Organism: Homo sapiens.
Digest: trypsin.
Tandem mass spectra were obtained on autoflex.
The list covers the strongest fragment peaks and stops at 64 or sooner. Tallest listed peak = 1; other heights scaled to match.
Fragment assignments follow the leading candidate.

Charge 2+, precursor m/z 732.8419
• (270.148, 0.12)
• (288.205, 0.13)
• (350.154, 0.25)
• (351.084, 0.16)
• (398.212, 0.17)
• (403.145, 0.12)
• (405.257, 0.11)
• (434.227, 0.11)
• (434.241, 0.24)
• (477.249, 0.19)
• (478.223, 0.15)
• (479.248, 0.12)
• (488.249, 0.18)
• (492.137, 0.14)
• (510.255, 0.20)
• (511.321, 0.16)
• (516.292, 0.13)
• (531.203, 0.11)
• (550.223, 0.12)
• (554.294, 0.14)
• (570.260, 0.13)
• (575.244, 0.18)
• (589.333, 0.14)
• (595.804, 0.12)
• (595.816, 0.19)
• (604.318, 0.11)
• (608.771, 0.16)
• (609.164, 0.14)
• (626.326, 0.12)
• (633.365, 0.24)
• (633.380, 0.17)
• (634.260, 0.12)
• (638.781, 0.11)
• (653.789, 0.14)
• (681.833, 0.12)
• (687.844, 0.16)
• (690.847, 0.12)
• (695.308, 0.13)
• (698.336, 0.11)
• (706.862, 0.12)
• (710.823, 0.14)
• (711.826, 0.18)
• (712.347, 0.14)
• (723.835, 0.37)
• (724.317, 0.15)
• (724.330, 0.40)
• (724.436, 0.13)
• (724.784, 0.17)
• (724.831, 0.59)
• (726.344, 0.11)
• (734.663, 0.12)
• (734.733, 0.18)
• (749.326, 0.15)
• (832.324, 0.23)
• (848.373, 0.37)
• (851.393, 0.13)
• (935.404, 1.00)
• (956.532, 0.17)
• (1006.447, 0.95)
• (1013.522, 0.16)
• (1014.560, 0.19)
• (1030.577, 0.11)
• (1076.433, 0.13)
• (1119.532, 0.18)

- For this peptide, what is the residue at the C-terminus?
  R (arginine).

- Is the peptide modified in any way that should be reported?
  Reportable modification: yes; carbamidomethylation on C2 and carbamidomethylation on C3.

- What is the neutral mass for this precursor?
  The m/z less the proton mass (1.00728), all multiplied by 2, is 1463.669 Da.

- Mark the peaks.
  y2 +LR at 288.205, y5 +PFT at 633.365, y9 at 1030.577, y10++ +C[Carbamidomethyl] at 595.804, b4 at 492.137, b7 +PSR at 832.324, b9 +PF at 1076.433, y8-NH3 at 956.532, parent-H2O++ at 723.835, parent-NH3++ at 724.330, parent-NH3++ isotope at 724.831

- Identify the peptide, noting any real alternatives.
  NC[Carbamidomethyl]C[Carbamidomethyl]GPSRPFTLR - firm

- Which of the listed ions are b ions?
  b4, b7 and b9.